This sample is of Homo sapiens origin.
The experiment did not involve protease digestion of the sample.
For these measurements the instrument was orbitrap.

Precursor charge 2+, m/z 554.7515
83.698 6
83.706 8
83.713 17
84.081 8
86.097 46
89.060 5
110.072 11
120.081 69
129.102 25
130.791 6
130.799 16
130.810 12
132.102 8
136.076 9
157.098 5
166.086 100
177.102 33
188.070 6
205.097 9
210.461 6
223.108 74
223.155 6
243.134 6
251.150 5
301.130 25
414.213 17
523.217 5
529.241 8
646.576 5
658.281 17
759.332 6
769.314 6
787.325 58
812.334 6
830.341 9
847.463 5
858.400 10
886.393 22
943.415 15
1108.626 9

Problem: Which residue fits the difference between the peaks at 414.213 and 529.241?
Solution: For a gap of 115.028, the match is aspartate (D), with residue mass 115.027.

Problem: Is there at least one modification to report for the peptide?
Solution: No, nothing to report.

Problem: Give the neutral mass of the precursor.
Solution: Mass (neutral) 1107.488 Da, computed as (m/z − 1.00728) × 2.

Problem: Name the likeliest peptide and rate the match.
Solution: YHIDEEVGF
Est. probability: 99%

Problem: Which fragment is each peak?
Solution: immonium L/I 86.097 | immonium H 110.072 | immonium F 120.081 | int. VG-CO 129.102 | immonium Y 136.076 | int. VG 157.098 | y(1) 166.086 | y(2)-H2O 205.097 | y(2) 223.108 | int. HI-CO 223.155 | int. HI 251.150 | b(2) 301.130 | b(3) 414.213 | b(4) 529.241 | b(5) 658.281 | a(6) 759.332 | b(6)-H2O 769.314 | b(6) 787.325 | a(7) 858.400 | b(7) 886.393 | b(8) 943.415